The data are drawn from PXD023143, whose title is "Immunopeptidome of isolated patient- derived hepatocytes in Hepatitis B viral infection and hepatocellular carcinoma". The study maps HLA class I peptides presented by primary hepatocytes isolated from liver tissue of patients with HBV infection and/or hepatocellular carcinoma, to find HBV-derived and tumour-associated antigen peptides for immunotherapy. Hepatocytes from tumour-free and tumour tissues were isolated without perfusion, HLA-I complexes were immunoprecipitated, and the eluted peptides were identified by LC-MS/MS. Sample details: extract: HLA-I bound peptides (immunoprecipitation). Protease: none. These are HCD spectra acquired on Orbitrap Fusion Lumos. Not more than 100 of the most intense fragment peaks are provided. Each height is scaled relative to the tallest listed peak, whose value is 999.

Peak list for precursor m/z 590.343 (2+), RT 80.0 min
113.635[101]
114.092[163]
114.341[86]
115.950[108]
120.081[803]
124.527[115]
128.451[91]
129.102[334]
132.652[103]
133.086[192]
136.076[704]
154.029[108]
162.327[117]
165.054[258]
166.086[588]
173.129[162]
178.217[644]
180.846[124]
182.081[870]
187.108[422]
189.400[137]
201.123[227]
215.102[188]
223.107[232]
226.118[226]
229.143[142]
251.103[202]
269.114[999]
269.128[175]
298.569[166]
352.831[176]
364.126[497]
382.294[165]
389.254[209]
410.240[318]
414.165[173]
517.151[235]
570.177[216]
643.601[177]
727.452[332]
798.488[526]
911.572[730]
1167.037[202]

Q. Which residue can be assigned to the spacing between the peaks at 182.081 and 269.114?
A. The spacing of 87.033 matches serine (S), whose residue mass is 87.032.

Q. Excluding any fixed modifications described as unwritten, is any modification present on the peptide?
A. No reportable modification.

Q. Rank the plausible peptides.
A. KLFPQLAISY
Reliability: 99%
Lower-ranked matches: none found

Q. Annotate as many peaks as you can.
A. 120.081 (F immonium) | 136.076 (Y immonium) | 173.129 (int IS-CO) | 182.081 (y_1) | 201.123 (int IS) | 226.118 (int PQ) | 251.103 (y_2-H2O) | 269.114 (y_2) | 389.254 (b_3) | 410.240 (int PQLA) | 727.452 (b_6) | 798.488 (b_7) | 911.572 (b_8)